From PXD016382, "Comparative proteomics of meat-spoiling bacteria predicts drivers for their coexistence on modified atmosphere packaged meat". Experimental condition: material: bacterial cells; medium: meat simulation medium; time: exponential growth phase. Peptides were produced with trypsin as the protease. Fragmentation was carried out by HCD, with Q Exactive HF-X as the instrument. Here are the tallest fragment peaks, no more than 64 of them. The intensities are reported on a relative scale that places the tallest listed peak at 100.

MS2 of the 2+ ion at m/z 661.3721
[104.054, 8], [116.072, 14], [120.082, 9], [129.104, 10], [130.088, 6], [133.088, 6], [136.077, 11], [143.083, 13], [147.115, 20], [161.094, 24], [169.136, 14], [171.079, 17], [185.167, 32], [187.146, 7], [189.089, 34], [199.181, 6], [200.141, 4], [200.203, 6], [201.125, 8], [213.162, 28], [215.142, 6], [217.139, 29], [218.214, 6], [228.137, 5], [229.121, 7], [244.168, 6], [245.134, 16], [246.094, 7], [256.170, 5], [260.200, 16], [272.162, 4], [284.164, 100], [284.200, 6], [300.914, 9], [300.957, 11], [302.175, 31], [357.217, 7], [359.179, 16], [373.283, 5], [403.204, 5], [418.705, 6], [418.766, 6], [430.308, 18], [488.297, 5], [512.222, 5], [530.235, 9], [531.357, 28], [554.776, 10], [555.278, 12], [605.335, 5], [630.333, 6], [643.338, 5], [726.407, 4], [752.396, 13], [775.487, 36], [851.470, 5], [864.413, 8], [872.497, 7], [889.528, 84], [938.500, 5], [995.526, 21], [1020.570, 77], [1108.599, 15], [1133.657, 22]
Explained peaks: y1 +K at 147.115 | y2 +L at 260.200 | y3 +L at 373.283 | y4 +G at 430.308 | y5 +T at 531.357 | y7 +IM at 775.487 | y8 +N at 889.528 | y9 +M at 1020.570 | y10 +L at 1133.657 | b2 +ST at 189.089 | b3 +L at 302.175 | y1-H2O at 129.104 | y1-NH3 at 130.088 | y8-NH3 at 872.497 | b2-H2O at 171.079 | b3-H2O at 284.164 | b5-NH3 at 530.235 | a2 at 161.094 | int TL-CO at 187.146 | int NI-CO at 200.141 | int TL at 215.142 | int LM-CO at 217.139 | int NI at 228.137 | int LM at 245.134 | int MN at 246.094 | int TGL at 272.162 | int GLL at 284.200 | int LMN at 359.179 | int IMTG at 403.204 | M immonium at 104.054
Top candidate: STLMNIMTGLLK, near certain
Theoretical neutral mass: 1320.7145 Da | Matched intensity: 67% | Bond coverage: 9 of 11 | Observed mass: 1320.730 Da